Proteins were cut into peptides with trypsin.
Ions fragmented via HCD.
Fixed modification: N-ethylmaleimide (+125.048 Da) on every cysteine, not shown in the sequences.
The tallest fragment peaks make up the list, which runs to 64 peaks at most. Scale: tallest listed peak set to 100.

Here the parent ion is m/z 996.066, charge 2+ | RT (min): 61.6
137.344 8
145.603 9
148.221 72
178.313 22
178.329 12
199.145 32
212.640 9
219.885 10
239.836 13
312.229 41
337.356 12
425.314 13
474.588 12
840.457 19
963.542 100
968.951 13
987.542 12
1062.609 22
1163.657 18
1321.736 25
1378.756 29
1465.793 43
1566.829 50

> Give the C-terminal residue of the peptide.
Arginine, i.e. R.

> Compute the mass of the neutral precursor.
With 1.00728 as the proton mass, (m/z − 1.00728) × 2 = 1990.117 Da.

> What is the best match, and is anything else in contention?
VVLITSGGTTVPLEHNVVR
Estimated confidence: 0.99

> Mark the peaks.
963.54 (y8), 1062.61 (y9), 1163.66 (y10), 1321.74 (y12), 1378.76 (y13), 1465.79 (y14), 1566.83 (y15), 840.46 (y16^2), 199.15 (b2), 312.23 (b3), 425.31 (b4)